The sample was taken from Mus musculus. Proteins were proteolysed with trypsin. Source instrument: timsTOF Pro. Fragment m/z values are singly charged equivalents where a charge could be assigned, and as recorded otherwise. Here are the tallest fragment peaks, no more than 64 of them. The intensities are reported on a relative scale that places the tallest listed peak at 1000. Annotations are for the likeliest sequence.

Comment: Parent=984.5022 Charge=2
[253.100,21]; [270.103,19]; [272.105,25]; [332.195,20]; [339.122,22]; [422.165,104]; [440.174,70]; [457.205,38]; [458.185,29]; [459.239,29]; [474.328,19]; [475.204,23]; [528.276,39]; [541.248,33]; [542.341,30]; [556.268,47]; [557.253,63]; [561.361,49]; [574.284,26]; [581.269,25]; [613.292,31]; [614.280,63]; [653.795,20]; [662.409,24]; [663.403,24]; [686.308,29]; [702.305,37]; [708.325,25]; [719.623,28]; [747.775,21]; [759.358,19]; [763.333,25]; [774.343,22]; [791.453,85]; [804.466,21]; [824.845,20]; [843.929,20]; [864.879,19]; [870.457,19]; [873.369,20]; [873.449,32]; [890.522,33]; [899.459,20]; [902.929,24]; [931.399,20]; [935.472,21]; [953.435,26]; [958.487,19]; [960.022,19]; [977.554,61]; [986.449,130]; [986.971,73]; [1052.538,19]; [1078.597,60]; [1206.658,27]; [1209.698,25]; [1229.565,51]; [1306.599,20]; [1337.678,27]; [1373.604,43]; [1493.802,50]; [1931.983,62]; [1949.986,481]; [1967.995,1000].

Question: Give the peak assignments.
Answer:
474.33 y4
561.36 y5 +S
662.41 y6 +T
791.45 y7 +E
890.52 y8 +V
977.55 y9 +S
1078.60 y10 +T
1206.66 y11 +Q
1493.80 y14 +VGM
574.28 b6
1306.60 b13
457.21 b5-H2O
458.19 b5-NH3
556.27 b6-H2O
557.25 b6-NH3
613.29 b7-H2O
614.28 b7-NH3
873.37 b9-NH3
1968.00 precursor

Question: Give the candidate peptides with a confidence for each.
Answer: QTGSTVGMQTSVETSTLLK, probability 99%

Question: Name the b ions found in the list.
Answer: b6 and b13.

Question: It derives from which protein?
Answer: Diphosphomevalonate decarboxylase (Mvd, Q99JF5), residues 209 to 227.